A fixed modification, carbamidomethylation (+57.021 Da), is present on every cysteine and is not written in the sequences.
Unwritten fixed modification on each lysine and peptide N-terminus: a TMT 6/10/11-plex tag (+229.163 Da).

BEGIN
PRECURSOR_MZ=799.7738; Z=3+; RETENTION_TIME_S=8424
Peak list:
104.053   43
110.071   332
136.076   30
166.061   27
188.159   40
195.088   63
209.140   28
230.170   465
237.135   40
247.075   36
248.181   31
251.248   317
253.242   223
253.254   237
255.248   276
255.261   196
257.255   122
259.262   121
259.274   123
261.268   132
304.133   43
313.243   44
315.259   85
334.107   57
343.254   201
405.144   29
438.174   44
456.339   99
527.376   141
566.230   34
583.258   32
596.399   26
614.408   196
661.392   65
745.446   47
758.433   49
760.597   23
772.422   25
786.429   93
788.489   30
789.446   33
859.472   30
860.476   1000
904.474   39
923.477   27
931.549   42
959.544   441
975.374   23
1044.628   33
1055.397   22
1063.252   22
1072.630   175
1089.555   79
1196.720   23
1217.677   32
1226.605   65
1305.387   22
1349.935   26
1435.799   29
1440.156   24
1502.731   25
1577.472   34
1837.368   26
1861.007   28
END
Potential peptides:
1. LIASMDVIVHGQDQKPMG (prob. 99%)
Modified residues: only the fixed ones; Calculated monoisotopic mass: 2396.2962 Da; Protein match: Peptidase M12A domain-containing protein (MGAL_10B069747, A0A8B6DRB2); Position in protein: 108-125; Protein's organism: Mytilus galloprovincialis; Measured neutral mass: 2396.300 Da; Peptide ends: one end was not made by the enzyme; Stretches of unproven order: G11-Q12, P16-G18
Ions assigned: 304.133 -> y3 +PMG, 661.392 -> y4 +K, 789.446 -> y5 +Q, 904.474 -> y6 +D, 1089.555 -> y8 +GQ, 1226.605 -> y9 +H, 343.254 -> b1 +L, 456.339 -> b2 +I, 527.376 -> b3 +A, 614.408 -> b4 +S, 745.446 -> b5 +M, 860.476 -> b6 +D, 959.544 -> b7 +V, 1072.630 -> b8 +I, 772.422 -> y5-NH3, 596.399 -> b4-H2O, 315.259 -> a1, 931.549 -> a7, 1044.628 -> a8, 195.088 -> int. HG, 209.140 -> int. VH-CO, 237.135 -> int. VH, 247.075 -> int. MD, 334.107 -> int. SMD, 405.144 -> int. ASMD, 438.174 -> int. HGQD, 104.053 -> M immonium, 110.071 -> H immonium, 230.170 -> intact tag

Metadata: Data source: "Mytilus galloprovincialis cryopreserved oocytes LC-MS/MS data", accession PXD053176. Sample species: Mytilus galloprovincialis. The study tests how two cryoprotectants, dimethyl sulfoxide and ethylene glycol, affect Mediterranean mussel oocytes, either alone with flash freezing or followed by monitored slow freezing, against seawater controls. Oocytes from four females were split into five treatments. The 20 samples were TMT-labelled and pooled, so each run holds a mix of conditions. The proteins underwent trypsin digestion. Acquired on LTQ Orbitrap Elite.